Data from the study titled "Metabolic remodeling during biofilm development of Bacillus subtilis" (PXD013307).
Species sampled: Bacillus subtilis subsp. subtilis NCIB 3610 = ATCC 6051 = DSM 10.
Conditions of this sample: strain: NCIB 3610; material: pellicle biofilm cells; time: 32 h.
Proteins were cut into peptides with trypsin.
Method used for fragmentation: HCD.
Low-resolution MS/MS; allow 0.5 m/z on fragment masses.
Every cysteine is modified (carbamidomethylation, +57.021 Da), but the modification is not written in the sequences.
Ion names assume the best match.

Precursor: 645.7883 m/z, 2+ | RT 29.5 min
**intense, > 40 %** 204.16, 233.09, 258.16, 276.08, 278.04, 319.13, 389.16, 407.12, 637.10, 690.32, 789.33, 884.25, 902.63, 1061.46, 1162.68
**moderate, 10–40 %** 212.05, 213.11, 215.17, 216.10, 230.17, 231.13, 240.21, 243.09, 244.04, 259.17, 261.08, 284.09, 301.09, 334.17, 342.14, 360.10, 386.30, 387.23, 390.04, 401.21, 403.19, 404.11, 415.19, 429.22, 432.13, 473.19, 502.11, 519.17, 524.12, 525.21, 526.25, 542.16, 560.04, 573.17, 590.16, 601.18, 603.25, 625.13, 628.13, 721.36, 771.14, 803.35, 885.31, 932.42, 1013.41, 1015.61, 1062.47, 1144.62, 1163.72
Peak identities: 204.16 = y2 +GK, 319.13 = y3 +N(+0.98), 432.13 = y4 +I, 519.17 = y5 +S, 590.16 = y6 +A, 721.36 = y7 +M, 884.25 = y8 +Y, 1013.41 = y9 +E, 278.04 = b2 +YN, 407.12 = b3 +E, 301.09 = y3-H2O, 415.19 = y4-NH3, 502.11 = y5-NH3, 573.17 = y6-NH3, 261.08 = b2-NH3, 389.16 = b3-H2O, 542.16 = a4, 637.10 = p-H2O++, 885.31 = y8 isotope
Assignment: YNEYMASIN(+0.98)GK
Match confidence: high
Alternatives: none
PTMs: deamidation on N9; Molecular formula: C56H83N13O20S; Error: +1.7 ppm; Explained intensity: 36%; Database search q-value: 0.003; Source protein: Protein YwqH (ywqH, P96720); Protein's organism: Bacillus subtilis; Measured neutral mass: 1289.562 Da; Stretches of unproven order: Y1-N2, G10-K11